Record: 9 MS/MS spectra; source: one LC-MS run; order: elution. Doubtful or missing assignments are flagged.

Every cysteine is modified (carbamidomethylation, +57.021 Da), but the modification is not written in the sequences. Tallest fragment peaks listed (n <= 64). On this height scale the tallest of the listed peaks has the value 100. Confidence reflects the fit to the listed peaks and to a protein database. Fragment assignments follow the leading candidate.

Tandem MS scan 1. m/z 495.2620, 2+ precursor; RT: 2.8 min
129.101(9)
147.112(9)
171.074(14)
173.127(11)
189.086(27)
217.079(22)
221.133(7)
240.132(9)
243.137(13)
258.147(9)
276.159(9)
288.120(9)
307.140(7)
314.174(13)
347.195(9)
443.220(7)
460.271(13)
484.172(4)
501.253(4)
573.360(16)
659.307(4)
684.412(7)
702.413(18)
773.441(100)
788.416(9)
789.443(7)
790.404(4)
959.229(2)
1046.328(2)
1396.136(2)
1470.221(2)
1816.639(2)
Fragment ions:
- y1 +K, 147.112
- y2 +E, 276.159
- y3 +A, 347.195
- y4 +L, 460.271
- y5 +L, 573.360
- y6 +E, 702.413
- y7 +A, 773.441
- b2 +SE, 217.079
- b3 +A, 288.120
- y1-H2O, 129.101
- y2-H2O, 258.147
- a2, 189.086
Ranking: {"SEAELLAEK": "high"}
Mass error: +1.8 ppm

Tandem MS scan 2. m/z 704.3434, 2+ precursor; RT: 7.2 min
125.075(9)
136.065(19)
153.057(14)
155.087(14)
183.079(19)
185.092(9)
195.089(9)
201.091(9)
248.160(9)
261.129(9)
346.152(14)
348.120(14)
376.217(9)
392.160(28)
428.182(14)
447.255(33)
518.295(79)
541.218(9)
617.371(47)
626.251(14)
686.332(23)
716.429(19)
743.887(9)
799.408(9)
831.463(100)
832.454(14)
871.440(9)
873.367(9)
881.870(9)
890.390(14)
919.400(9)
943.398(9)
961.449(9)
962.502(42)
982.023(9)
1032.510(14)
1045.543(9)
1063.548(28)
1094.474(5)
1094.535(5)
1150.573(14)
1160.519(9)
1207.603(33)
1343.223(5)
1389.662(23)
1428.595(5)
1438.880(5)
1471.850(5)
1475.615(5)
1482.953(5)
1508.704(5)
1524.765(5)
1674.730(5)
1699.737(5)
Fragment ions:
- y2 +TK, 248.160
- y3 +Q, 376.217
- y4 +A, 447.255
- y5 +A, 518.295
- y6 +V, 617.371
- y7 +V, 716.429
- y8 +D, 831.463
- y9 +M, 962.502
- y10 +T, 1063.548
- y11 +S, 1150.573
- y12 +G, 1207.603
- b2 +EA, 201.091
- b9, 890.390
- b10 +A, 961.449
- b12 +AQ, 1160.519
- y10-H2O, 1045.543
- b2-H2O, 183.079
- b5-H2O, 428.182
Ranking: {"EAGSTMDVVAAQTK": "high"}
Mass error: +0.8 ppm

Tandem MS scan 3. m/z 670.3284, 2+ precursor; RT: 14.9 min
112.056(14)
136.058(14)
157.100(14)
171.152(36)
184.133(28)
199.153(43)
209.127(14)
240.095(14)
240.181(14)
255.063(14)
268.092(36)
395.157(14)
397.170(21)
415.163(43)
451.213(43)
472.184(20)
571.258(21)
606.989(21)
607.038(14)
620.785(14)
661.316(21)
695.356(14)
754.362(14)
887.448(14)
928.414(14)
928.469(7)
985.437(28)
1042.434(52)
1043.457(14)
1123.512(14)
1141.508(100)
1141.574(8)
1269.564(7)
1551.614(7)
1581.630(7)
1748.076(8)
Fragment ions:
- y8, 928.414
- y9 +G, 985.437
- y10 +G, 1042.434
- y11 +V, 1141.508
- y11++, 571.258
- y12++ +V, 620.785
- y9-H3PO4, 887.448
- y11-H2O, 1123.512
- a2, 171.152
- precursor-H2O++, 661.316
Ranking: {"VVVGGSELTSS(ph)PK": "low", "VVVGGSELTS(ph)SPK": "very low", "VVVGGSELT(ph)SSPK": "very low"}
The fragments leave the site open.

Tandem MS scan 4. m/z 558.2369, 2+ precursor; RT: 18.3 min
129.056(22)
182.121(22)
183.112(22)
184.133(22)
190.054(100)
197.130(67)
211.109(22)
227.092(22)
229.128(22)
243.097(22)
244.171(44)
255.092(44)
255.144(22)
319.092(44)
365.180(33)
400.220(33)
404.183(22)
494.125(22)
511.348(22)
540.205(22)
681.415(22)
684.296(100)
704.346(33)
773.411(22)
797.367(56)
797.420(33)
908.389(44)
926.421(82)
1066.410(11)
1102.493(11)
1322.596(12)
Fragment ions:
- y6, 684.296
- y7 +L, 797.367
- y8 +E, 926.421
- b1 +(ac)-M(ox), 190.054
- b2 +E, 319.092
- y4-H3PO4, 400.220
- a3, 404.183
Ranking: {"(ac)-M(ox)ELSVSS(ph)PK": "medium", "(ac)-M(ox)ELSVS(ph)SPK": "very low"}
The fragments leave the site open.

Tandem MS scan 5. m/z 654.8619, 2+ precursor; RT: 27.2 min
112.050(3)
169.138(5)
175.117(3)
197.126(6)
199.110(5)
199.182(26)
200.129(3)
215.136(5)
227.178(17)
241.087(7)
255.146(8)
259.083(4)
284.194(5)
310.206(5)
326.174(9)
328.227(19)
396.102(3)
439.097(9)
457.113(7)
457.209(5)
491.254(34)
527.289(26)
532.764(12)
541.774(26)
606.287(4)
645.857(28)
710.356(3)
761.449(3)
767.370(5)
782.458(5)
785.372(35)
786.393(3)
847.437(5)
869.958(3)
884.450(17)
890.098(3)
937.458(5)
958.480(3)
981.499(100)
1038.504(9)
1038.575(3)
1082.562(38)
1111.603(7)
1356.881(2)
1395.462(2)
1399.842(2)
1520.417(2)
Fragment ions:
- y1 +R, 175.117
- y5, 527.289
- y7 +EE, 785.372
- y8 +V, 884.450
- y9 +P, 981.499
- y9++, 491.254
- y10 +T, 1082.562
- y10++, 541.774
- b2 +LL, 227.178
- b3 +T, 328.227
- y2-NH3, 255.146
- y7-H2O, 767.370
- y10-H2O++, 532.764
- a2, 199.182
- precursor-H2O++, 645.857
- int. TP, 199.110
Ranking: {"LLTPVEEGPTPR": "high"}
Mass error: +0.6 ppm

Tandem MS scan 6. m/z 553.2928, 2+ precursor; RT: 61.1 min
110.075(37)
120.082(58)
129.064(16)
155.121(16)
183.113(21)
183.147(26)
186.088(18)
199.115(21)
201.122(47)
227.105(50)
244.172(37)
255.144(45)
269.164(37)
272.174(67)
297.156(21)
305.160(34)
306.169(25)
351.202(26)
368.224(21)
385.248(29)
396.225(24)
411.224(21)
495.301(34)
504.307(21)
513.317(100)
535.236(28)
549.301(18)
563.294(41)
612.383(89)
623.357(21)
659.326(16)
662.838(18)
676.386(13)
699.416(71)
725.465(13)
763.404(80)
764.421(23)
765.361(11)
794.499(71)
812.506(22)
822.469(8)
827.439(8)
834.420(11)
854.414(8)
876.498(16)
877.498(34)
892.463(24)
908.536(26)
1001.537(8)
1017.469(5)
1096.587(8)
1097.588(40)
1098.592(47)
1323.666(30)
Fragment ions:
- y2 +PR, 272.174
- y3 +L, 385.248
- y4 +Q, 513.317
- y5 +V, 612.383
- y6 +L, 725.465
- y7 +S(ph), 892.463
- b7, 834.420
- y2-NH3, 255.144
- y3-NH3, 368.224
- y7-H3PO4, 794.499
- y8-H3PO4, 908.536
- b4-H3PO4, 396.225
- b5-H3PO4, 495.301
- b6-H3PO4, 623.357
- precursor-H3PO4++, 504.307
Ranking: {"VNS(ph)LVQLPR": "high"}
Mass error: +1.6 ppm

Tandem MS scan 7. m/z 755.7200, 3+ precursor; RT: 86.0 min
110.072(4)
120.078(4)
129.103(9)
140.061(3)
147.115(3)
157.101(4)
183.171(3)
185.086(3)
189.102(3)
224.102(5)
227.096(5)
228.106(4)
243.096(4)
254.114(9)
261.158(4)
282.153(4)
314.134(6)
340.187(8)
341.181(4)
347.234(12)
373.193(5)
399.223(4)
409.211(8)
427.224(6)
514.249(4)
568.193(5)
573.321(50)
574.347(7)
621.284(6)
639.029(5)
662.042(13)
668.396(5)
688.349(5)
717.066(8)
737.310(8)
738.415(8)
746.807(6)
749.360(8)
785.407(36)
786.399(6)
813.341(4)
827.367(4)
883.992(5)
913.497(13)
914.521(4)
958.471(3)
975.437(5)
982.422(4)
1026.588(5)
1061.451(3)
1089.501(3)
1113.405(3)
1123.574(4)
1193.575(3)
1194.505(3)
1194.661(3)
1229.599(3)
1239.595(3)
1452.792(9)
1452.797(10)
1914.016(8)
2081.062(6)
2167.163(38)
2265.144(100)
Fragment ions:
- y1 +K, 147.115
- y3 +SL, 347.234
- y5 +PE, 573.321
- y6 +D, 688.349
- y7 +P, 785.407
- y8 +K, 913.497
- y9 +I, 1026.588
- y13, 1452.792
- y16++ +SVK, 883.992
- b7, 813.341
- y1-H2O, 129.103
- b3-H3PO4, 254.114
- precursor, 2265.144
- int. PES, 314.134
- int. PEL, 340.187
- int. KPD, 341.181
- int. PELSIK, 668.396
- immonium F, 120.078
Ranking: {"S(ph)PSFSVKPELSIKPDPESLK": "fairly high", "SPS(ph)FSVKPELSIKPDPESLK": "very low"}
The fragments leave the site open.
Mass error: +1.8 ppm

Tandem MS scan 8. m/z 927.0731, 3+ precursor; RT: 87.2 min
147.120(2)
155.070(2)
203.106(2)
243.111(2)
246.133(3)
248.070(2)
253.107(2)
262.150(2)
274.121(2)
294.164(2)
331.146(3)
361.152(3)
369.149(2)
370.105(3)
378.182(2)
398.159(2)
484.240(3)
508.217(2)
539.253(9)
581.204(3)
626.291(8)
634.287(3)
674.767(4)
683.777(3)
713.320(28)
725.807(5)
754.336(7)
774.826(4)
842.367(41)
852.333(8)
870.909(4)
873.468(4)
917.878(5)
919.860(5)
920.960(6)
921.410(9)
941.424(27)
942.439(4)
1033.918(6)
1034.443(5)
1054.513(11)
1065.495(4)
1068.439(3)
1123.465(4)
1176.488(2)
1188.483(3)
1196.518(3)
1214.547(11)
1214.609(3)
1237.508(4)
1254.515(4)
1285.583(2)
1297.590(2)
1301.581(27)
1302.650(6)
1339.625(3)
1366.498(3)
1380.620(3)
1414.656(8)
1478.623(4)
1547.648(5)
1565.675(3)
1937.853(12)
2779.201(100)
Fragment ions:
- y2 +SR, 262.150
- y4 +YN, 539.253
- y5 +S, 626.291
- y6 +S, 713.320
- y7 +E, 842.367
- y8 +V, 941.424
- y9 +L, 1054.513
- y10 +C, 1214.547
- y11 +S, 1301.581
- y12 +I, 1414.656
- b2 +TT, 203.106
- b3 +S(ph), 370.105
- b5 +PN, 581.204
- b6++ +R, 369.149
- b7 +D, 852.333
- b11, 1237.508
- b13 +QI, 1478.623
- b14 +S, 1565.675
- b17 +CLV, 1937.853
- y10-H2O, 1196.518
- b7-H3PO4, 754.336
- b12-H3PO4++, 634.287
- b12-NH3++, 674.767
- b14-H2O, 1547.648
- b14-NH3++, 774.826
- b16-H3PO4++, 870.909
- b19-H2O++, 1068.439
- precursor-NH3+++, 921.410
- precursor, 2779.201
- int. NQ, 243.111
- int. SC, 248.070
- int. CL, 274.121
- int. ISC, 361.152
Ranking: {"TTS(ph)PNRDPSSNQISCLVESSYNSR": "fairly high"}
Mass error: +2.1 ppm

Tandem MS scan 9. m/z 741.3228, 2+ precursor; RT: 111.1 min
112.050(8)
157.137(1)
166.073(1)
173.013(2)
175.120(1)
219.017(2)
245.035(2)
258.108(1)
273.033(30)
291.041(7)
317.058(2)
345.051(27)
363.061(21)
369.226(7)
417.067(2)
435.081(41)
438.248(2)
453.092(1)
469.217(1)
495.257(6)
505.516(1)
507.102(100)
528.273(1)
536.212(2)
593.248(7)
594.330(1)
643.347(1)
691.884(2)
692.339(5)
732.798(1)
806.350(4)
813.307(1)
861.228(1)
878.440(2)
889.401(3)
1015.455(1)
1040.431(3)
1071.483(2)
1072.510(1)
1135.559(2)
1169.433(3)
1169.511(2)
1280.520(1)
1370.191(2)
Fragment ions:
- y1 +R, 175.120
- y3 +PP, 369.226
- y5 +GS(ph), 593.248
- y9, 1040.431
- y4-H3PO4, 438.248
- y8-CH4SO, 889.401
- b10-H3PO4, 1015.455
- a2, 157.137
- precursor-H3PO4++, 692.339
Ranking: {"ALQESM(ox)NVGS(ph)PPR": "fairly high"}
Mass error: -4.8 ppm

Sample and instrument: Species: Arabidopsis thaliana. Peptides were produced with trypsin as the protease. Note that the instrument was TripleTOF 5600.